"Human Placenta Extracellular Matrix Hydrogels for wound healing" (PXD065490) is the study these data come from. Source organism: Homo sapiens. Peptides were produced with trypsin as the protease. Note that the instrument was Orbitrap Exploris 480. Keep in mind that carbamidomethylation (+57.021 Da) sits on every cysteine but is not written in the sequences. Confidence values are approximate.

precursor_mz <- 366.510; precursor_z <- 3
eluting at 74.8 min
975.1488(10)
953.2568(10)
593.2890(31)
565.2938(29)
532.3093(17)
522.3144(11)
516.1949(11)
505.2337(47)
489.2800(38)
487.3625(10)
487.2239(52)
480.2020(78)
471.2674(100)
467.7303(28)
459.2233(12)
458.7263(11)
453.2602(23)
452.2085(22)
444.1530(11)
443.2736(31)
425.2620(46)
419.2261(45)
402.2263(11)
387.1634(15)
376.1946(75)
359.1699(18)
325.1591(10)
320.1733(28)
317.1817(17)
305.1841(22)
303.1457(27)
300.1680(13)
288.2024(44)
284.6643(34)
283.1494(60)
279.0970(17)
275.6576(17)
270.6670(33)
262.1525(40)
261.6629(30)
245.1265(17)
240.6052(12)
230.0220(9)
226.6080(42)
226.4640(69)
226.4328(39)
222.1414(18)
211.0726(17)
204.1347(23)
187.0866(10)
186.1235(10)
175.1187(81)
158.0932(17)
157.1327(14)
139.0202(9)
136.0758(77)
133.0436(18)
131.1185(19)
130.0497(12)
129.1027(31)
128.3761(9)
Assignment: YRCLENSR
Confidence: very high
Modifications: only the fixed ones
Calculated mass: 1096.5084 Da
Explained intensity: 41%
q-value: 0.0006
From protein: Laminin subunit beta-1 (LAMB1, P07942)
Location: 737-744
Organism: Homo sapiens
Observed mass: 1096.508 Da
Peaks accounted for: 133.0436: Imm-C(cam); 136.0758: Imm-Y; 158.0932: y1-NH3+; 175.1187: y1+; 240.6052: b3++; 245.1265: y2-NH3+; 262.1525: y2+; 303.1457: b2-NH3+; 320.1733: b2+; 359.1699: y3-NH3+; 376.1946: y3+; 452.2085: a3+; 458.7263: y7-H2O++; 459.2233: y7-NH3++; 467.7303: y7++; 480.2020: b3+; 487.2239: y4-H2O+; 505.2337: y4+; 565.2938: a4+; 593.2890: b4+
Likely interfering peptide: LRGGSPLNTGK [z=3] - 204.1347: y2+; 305.1841: y3+; 419.2261: y4+; 471.2674: b5+; 532.3093: y5+